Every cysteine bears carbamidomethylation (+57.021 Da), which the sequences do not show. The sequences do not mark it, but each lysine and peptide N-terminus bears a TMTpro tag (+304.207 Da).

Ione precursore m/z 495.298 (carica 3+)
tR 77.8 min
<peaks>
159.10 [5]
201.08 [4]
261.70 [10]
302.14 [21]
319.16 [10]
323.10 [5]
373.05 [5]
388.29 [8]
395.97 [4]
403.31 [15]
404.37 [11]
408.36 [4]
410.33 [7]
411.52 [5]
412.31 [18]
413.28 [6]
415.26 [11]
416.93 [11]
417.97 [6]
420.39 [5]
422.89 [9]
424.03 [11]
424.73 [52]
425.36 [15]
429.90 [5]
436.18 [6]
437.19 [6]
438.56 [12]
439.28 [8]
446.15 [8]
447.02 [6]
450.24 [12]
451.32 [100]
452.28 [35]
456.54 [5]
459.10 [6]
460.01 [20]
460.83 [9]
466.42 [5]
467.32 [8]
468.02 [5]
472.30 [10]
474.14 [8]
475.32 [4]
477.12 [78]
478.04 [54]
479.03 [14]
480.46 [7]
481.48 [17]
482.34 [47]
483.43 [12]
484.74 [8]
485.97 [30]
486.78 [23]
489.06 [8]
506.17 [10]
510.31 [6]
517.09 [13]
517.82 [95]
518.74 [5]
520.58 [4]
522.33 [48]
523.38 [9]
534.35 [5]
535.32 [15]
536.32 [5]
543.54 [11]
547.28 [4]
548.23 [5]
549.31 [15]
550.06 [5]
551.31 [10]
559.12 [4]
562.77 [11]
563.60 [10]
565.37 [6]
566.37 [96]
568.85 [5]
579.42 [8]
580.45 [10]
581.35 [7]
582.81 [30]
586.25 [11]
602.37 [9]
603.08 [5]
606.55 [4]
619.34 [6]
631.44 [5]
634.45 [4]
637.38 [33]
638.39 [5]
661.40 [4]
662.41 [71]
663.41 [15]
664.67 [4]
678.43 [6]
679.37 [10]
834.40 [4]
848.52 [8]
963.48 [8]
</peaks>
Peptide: FPIEGGQK
Confidence: 0.95
Chemical formula: C56[13C]14H112N12[15N]4O18
Calculated monoisotopic mass: 1482.8692 Da
Intensity explained: 19%
Cleavages seen: 5 of 7
Order not fixed by the main ion series: F1-P2, E4-G5
Marked peaks:
- 451.32: y1
- 579.42: y2
- 549.31: b2
- 662.41: b3
- 848.52: b5
- 424.73: b5++
- 634.45: a3
- 517.09: y7++ or b7++
- 663.41: b3 isotope

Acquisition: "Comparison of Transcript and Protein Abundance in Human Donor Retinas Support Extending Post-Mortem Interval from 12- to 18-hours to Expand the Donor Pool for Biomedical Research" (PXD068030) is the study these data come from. Material from Homo sapiens was analysed. Digestion protease: trypsin. Setup: Orbitrap Eclipse, CID. Fragment tolerance: 0.5 m/z.